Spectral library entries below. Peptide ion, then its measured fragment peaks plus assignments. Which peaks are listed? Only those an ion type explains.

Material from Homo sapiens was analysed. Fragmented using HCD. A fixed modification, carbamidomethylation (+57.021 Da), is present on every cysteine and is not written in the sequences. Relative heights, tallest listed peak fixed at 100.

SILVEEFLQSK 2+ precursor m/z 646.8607
• 173.129  100% a2
• 880.442  91% y7
• 201.124  81% b2
• 979.511  58% y8
• 314.208  49% b3
• 1092.596  48% y9
• 185.165  29% int LV-28
• 751.399  28% y6
• 622.357  21% y5
• 362.204  18% y3
• 475.289  17% y4
• 213.160  14% int LV
• 234.145  14% y2
• 345.176  12% y3-17
• 862.430  11% y7-18
• 344.193  10% y3-18
• 120.081  8% F immonium
• 406.162  7% int EEF
• 733.386  6% y6-18
• 129.103  5% y1-18
• 413.277  5% b4
• 147.113  5% y1
• 519.245  5% int EEFL
• 388.151  5% int EEF-18
• 259.092  4% int EE
• 734.376  4% y6-17
• 229.119  4% int VE
Reliability: very high

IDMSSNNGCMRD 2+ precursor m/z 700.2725
• 1040.388  100% y9
• 229.118  74% b2
• 953.351  71% y8
• 104.053  51% M immonium
• 638.238  49% y5
• 1171.425  45% y10
• 201.123  45% a2
• 866.321  39% y7
• 1286.453  38% y11
• 752.280  34% y6
• 219.080  16% int MS
• 290.145  13% y2
• 421.186  12% y3
• 581.216  11% y4
• 1269.423  11% y11-17
• 447.194  10% b4
Reliability: very high

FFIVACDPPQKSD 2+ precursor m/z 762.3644
• 671.337  100% y6
• 295.145  81% b2
• 120.081  70% F immonium
• 267.150  69% a2
• 451.267  22% int PPQK
• 408.227  20% b3
• 349.172  10% y3
• 323.171  10% int PPQ
• 185.165  9% int IV-28
• 1017.431  9% y9
• 574.284  9% y5
• 226.119  9% int PQ
• 213.160  8% int IV
• 1116.502  8% y10
• 354.216  6% int PQK
• 261.161  6% int FI
• 233.165  5% int FI-28
• 101.071  4% Q immonium
• 946.394  4% y8
• 653.324  4% y6-18
Reliability: very high